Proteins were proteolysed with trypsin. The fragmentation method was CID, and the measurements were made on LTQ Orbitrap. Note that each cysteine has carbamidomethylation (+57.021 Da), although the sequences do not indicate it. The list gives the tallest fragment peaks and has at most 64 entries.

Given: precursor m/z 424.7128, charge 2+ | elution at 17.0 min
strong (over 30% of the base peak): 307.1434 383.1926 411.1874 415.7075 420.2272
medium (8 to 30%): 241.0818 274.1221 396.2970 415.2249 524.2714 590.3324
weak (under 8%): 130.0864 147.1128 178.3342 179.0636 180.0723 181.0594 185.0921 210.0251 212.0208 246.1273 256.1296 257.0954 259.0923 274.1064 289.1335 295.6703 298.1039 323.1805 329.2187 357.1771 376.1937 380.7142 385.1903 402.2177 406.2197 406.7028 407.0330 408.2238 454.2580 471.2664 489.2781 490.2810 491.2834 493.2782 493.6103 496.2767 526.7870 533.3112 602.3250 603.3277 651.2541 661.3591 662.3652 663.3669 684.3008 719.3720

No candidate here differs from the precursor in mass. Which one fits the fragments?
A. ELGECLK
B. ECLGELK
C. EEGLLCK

EEGLLCK, listed as C. Compare the matched b and y ions: 3 for A, 2 for B and 8 for C.

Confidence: 0.99
Fragment assignments:
130.0864	y1-NH3
147.1128	y1
241.0818	b2-H2O
246.1273	internal-LC-CO
259.0923	b2
274.1221	internal-LC
289.1335	y2-H2O
295.6703	y5^2+
298.1039	b3-H2O
307.1434	y2
402.2177	y3-H2O
411.1874	b4-H2O
415.7075	precursor-H2O^2+
420.2272	y3
524.2714	b5-H2O
533.3112	y4
590.3324	y5
684.3008	b6-H2O
719.3720	y6